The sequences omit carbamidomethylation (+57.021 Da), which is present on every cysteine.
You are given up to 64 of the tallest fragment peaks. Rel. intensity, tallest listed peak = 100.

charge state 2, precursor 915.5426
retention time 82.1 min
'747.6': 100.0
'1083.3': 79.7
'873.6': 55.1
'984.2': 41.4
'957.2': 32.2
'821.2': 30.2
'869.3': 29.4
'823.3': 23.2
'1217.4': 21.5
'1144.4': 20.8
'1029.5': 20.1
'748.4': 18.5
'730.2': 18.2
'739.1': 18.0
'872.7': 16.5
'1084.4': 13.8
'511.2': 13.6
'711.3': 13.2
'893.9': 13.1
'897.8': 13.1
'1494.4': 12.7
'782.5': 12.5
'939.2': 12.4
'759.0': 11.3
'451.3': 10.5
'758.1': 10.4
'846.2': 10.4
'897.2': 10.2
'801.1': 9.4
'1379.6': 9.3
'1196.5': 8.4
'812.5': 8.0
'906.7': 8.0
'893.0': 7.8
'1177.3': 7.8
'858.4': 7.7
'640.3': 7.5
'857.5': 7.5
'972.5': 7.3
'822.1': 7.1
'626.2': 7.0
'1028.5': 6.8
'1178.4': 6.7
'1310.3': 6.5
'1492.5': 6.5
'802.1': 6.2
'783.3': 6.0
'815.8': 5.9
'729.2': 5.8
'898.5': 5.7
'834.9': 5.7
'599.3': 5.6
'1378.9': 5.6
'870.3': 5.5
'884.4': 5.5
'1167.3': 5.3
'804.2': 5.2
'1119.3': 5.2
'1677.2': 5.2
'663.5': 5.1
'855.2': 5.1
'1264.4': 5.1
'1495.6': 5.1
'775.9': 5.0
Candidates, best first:
1. VVSSEALDGVPILVLANK[Label:13C(6)], probability 90%
Formula: C76[13C]6H142N20O26; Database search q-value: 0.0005; From protein: ADP-ribosylation factor-related protein 1 (Arfrp1, Q8BXL7); Taxon: Mus musculus; Neutral mass: 1829.071 Da; Residues the ladder does not order: V1-S4, E5-L7, P11-I12, L13-V14, L15-K18
Labelled peaks: 873.6: y8 | 957.2: b10 | 1144.4: y11 | 1029.5: y10 | 451.3: y4 | 801.1: b8 | 1379.6: b14 | 906.7: p-18^2+ | 858.4: b9 | 972.5: y9 | 802.1: b8 M+1 | 729.2: y14^2+ | 1167.3: b12 | 663.5: y6

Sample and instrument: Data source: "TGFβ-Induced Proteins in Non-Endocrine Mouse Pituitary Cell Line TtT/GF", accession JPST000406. The sample was prepared from Mus musculus. The sample: strain: TtT/GF; material: cultured cells; silac mix: vehicle (light) and SB431542 TGFβ receptor I inhibitor (heavy); fraction: fraction 3. The protein sample was treated with trypsin for digestion. Recorded on LTQ Orbitrap. Low-resolution MS/MS; allow 0.5 m/z on fragment masses.